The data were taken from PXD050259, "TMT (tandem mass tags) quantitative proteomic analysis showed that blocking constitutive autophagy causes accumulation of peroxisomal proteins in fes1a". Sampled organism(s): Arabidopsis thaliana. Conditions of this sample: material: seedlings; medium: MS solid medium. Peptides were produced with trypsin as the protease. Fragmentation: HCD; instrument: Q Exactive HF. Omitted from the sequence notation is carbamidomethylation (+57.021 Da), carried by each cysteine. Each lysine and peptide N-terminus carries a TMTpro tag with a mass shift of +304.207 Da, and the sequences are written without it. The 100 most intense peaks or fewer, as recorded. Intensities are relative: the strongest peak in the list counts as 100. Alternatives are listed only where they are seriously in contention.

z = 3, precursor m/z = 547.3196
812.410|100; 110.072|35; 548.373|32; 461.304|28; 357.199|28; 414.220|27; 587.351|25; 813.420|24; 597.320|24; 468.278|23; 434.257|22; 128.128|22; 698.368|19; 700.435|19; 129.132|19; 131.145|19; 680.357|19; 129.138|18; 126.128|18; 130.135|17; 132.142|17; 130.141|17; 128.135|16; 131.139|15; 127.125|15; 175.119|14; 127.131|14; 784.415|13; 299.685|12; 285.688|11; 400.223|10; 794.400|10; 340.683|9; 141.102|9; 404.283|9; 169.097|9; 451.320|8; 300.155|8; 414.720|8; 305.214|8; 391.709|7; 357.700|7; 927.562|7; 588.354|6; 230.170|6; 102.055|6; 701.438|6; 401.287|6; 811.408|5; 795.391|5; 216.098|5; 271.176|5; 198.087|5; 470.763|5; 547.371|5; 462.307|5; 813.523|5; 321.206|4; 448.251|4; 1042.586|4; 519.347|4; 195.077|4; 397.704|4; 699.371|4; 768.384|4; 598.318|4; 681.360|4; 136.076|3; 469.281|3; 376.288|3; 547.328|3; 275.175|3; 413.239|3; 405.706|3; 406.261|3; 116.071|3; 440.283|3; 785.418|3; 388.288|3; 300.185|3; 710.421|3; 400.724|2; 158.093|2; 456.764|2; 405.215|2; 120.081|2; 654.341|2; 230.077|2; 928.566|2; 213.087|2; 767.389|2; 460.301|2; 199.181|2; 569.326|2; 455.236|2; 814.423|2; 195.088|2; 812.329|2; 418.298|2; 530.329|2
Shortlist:
1. VGHDNLIGEIIR: 99%
Precursor error: -0.5 ppm
Explained intensity: 52%
Backbone bonds with an ion: 10 of 11
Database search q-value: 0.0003
Protein: V-type proton ATPase catalytic subunit A (VHA-A, O23654)
Annotated peaks: y1+ at 175.119; y3+ at 401.287; y4+ at 530.329; y5+ at 587.351; y6+ at 700.435; y7+ at 813.523; y8+ at 927.562; y9+ at 1042.586; b1+ at 404.283; b2+ at 461.304; b3++ at 299.685; b4++ at 357.199; b5++ at 414.220; b6++ at 470.763; y1-NH3+ at 158.093; y2-NH3+ at 271.176; b5-H2O++ at 405.215; b5-NH3++ at 405.706; a1+ at 376.288; int. IGE at 300.155; int. LIGE at 413.239; imm E at 102.055; imm H at 110.072; whole tag at 305.214; reporter ion at 126.128; reporter ion at 127.125; reporter ion at 127.131; reporter ion at 128.128; reporter ion at 128.135; reporter ion at 129.132; reporter ion at 129.138; reporter ion at 130.135; reporter ion at 130.141; reporter ion at 131.139; reporter ion at 131.145; reporter ion at 132.142; b3++ iso1 at 300.185; b4++ iso1 at 357.700; b5++ iso1 at 414.720; b2+ iso1 at 462.307; y5+ iso1 at 588.354; y6+ iso1 at 701.438; y8+ iso1 at 928.566